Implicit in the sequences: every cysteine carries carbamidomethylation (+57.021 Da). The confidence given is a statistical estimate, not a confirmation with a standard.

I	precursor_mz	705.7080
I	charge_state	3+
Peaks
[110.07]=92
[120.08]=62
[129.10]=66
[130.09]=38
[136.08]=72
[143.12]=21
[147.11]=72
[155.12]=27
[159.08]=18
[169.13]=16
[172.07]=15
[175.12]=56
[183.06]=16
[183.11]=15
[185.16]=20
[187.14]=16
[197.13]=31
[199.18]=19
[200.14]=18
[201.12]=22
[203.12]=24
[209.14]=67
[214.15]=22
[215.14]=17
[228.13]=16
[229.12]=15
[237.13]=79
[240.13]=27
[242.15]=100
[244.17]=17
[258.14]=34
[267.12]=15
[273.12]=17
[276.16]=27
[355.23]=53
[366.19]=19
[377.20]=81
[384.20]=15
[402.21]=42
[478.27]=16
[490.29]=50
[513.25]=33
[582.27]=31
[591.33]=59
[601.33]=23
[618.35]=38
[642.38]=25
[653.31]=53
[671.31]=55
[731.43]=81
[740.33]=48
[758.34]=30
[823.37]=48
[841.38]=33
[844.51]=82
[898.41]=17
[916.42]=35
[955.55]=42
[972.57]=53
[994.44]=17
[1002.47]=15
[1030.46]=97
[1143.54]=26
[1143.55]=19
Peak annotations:
- y1, 147.11
- y2, 276.16
- y3, 377.20
- y4, 490.29
- y5, 618.35
- y6, 731.43
- y7, 844.51
- y8, 972.57
- b2, 237.13
- b3, 384.20
- b4, 513.25
- b6, 671.31
- b7, 758.34
- b9, 916.42
- b10, 1030.46
- b11, 1143.55
- y1-H2O, 129.10
- y1-NH3, 130.09
- y2-H2O, 258.14
- y8-NH3, 955.55
- b3-H2O, 366.19
- b5-H2O, 582.27
- b6-H2O, 653.31
- b7-H2O, 740.33
- b8-H2O, 841.38
- b9-H2O, 898.41
- a2, 209.14
- a10, 1002.47
- int SA, 159.08
- int GN, 172.07
- int IT-CO, 187.14
- int IT-H2O, 197.13
- int NI-CO, 200.14
- int IQ-CO, 214.15
- int IT, 215.14
- int NI, 228.13
- int IQ, 242.15
- int TGN, 273.12
- int IQL, 355.23
- immonium H, 110.07
- immonium F, 120.08
Putative peptide: HVFESASTGNIQLLQITEK
Certainty: 99%
PTMs: none | Chemical formula: C93H151N25O31 | Calculated mass: 2114.1008 Da | Mass error: +0.7 ppm | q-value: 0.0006 | Precursor neutral mass: 2114.102 Da | Order not shown by the fragments: H1-V2, S5-A6, T8-G9

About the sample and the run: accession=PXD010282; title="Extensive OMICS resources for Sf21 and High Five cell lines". The study covers Spodoptera frugiperda and Trichoplusia ni. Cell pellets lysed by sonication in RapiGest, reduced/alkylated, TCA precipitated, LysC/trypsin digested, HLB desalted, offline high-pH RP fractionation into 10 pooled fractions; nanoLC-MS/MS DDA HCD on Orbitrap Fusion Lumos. The sample: strain: Sf21; material: cells; extract: tryptic peptides, high pH reversed-phase prefractionated; method: MaxQuant Andromeda peak list, HCD FTMS. Enzymatic digestion was performed using trypsin. Processing: isotope clusters collapsed and converted to charge 1; other peaks left as measured.